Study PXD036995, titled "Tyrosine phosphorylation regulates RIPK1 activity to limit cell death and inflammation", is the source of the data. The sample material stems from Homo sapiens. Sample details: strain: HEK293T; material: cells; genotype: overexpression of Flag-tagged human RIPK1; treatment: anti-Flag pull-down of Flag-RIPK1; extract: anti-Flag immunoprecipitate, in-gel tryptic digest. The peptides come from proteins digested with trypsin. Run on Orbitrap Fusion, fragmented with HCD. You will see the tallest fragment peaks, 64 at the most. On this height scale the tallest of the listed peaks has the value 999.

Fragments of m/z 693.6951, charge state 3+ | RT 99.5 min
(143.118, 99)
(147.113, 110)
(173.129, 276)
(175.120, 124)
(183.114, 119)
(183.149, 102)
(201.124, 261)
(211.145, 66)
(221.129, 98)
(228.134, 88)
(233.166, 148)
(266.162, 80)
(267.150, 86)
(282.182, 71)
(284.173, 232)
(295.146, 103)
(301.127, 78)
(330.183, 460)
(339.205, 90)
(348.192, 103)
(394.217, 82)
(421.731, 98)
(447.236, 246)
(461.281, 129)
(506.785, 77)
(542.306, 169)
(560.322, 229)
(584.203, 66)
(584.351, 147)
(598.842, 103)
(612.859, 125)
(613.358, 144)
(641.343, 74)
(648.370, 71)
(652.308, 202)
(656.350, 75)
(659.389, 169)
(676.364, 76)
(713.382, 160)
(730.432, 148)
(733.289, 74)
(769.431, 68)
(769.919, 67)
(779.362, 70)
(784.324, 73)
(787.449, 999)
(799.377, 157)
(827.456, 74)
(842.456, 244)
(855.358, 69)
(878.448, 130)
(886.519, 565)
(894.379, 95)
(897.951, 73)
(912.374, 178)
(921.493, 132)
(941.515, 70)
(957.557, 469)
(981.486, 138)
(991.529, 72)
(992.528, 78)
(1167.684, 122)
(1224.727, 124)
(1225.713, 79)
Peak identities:
147.113 → y1+
173.129 → a2+
183.114 → b2-H2O+
183.149 → int. PL-CO
201.124 → b2+
211.145 → int. PL
228.134 → int. AVG
266.162 → y2-H2O+
267.150 → y2-NH3+
282.182 → int. PLA
284.173 → y2+
330.183 → b3-H2O+
339.205 → int. AGPL
348.192 → b3+
447.236 → y3+
461.281 → b4+
560.322 → y4+
584.351 → y11++
612.859 → y12++
613.358 → y12++ isotope
648.370 → y13++
659.389 → y5+
730.432 → y6+
784.324 → b7+
787.449 → y7+
855.358 → b8+
886.519 → y8+
894.379 → b9-H2O+
912.374 → b9+
957.557 → y9+
981.486 → y19-H2O++
1167.684 → y11+
1224.727 → y12+
Candidates, best first:
1. VTFLC(+47.98)GDAGPLAVGAVIYHK (fairly high)
Elemental formula: C94H147N23O28S
Error: +6.2 ppm
Intensity explained: 66%
Cleavages seen: 15 of 19
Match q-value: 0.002
Observed mass: 2078.063 Da